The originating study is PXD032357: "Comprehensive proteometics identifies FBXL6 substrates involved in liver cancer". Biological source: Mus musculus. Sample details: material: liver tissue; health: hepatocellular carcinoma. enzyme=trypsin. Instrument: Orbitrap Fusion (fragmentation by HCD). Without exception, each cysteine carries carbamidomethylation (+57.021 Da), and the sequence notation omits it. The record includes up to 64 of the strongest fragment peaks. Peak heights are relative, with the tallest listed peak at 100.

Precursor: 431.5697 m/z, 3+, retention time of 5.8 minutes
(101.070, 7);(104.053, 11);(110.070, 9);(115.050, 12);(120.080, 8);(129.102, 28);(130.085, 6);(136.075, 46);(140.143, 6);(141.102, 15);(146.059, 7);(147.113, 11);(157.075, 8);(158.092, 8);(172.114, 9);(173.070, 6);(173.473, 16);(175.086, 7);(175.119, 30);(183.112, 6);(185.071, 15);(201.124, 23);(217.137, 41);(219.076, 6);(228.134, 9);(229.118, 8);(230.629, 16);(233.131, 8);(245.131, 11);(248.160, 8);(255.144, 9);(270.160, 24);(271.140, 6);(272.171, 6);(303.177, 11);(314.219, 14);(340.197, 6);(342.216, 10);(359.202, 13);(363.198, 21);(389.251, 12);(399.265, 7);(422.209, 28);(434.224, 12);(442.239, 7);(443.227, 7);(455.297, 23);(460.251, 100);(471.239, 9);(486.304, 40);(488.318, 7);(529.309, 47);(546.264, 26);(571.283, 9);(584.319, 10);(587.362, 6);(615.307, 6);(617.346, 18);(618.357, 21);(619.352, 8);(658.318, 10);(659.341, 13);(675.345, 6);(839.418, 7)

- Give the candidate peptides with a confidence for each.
  K(gg)VIYSQPSTR
Match confidence: 0.99
Competing matches: none found

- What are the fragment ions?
  101.070 -> immonium Q; 136.075 -> immonium Y; 158.092 -> y1-NH3; 175.119 -> y1; 230.629 -> y4²⁺; 314.219 -> a2; 342.216 -> b2; 363.198 -> y3; 442.239 -> y4-H2O; 443.227 -> y4-NH3; 455.297 -> b3; 460.251 -> y4; 571.283 -> y5-NH3; 618.357 -> b4; 658.318 -> y6-NH3; 675.345 -> y6

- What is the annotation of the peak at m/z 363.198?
  mz=363.198; ion=y3; description=the last 3 residues (STR), charge 1+

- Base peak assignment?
  m/z 460.251: y4, the last 4 residues (PSTR), charge 1+.

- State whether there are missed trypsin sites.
  The peptide contains none.